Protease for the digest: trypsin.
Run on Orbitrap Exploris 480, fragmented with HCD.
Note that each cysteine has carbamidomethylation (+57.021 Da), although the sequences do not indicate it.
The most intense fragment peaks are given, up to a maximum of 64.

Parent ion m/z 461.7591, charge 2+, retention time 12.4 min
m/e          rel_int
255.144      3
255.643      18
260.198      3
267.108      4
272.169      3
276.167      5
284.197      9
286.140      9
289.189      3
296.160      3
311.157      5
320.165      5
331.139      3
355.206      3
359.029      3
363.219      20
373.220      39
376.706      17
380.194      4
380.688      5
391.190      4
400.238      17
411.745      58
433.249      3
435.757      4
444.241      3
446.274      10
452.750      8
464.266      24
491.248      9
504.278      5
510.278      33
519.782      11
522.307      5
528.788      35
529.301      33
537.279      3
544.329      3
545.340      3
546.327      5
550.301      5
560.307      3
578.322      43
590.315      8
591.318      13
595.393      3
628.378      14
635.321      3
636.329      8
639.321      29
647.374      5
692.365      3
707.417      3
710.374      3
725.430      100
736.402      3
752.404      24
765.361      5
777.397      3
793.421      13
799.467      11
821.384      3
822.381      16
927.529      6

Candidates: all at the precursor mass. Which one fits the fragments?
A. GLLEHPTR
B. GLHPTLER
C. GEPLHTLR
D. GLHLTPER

Best fit: A
The number of matched b and y ions is 11 for A, 3 for B, 2 for C and 4 for D.

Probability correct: 0.99
Interpreted peaks:
373.220: y3
510.278: y4
639.321: y5
752.404: y6
255.643: y4++
376.706: y6++
284.197: b3
452.750: p-H2O++
550.301: b5
320.165: y5++
522.307: a5
311.157: y5-H2O++
276.167: y2
380.194: LEH internal
433.249: y7++
355.206: y3-H2O
Apparently also in the isolation window: SGWVSDAAK/2 at m/z 460.73, with y3 289.189, b3 331.139, y5 491.248, y6 590.315